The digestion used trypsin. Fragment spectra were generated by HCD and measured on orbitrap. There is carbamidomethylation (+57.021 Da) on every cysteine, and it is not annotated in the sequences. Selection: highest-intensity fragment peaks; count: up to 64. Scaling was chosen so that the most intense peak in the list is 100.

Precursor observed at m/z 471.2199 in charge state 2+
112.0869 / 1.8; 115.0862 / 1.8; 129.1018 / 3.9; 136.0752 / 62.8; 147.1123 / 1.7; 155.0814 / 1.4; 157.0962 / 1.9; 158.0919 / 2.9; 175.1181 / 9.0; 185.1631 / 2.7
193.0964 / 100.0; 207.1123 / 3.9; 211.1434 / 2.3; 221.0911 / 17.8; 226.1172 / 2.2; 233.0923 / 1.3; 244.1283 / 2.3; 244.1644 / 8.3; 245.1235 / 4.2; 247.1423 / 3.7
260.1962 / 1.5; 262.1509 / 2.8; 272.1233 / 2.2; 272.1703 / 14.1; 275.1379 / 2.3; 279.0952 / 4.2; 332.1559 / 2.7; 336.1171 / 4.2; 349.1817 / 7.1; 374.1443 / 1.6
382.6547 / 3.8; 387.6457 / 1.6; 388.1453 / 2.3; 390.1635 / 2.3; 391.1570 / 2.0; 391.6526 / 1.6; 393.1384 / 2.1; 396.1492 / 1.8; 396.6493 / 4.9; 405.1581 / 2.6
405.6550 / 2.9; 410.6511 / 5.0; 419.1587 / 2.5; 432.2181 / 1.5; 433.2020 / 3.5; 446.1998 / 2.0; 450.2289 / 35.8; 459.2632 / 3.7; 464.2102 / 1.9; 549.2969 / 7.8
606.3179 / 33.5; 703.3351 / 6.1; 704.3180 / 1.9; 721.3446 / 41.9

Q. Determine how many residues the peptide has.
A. Peptide length = 9 residues.

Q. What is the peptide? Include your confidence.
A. GYDGVTSSR - confident, 99%

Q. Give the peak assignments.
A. 112.0869: immonium R-NH3, 129.1018: internal GV-CO, 136.0752: immonium Y, 157.0962: internal GV, 158.0919: y1-NH3, 175.1181: y1, 193.0964: a2, 221.0911: b2, 245.1235: y2-NH3, 262.1509: y2, 272.1233: internal DGV, 279.0952: internal YD, 332.1559: y3-NH3, 336.1171: b3, 349.1817: y3, 393.1384: b4, 432.2181: y4-H2O, 433.2020: y4-NH3, 450.2289: y4, 549.2969: y5, 606.3179: y6, 703.3351: y7-H2O, 704.3180: y7-NH3, 721.3446: y7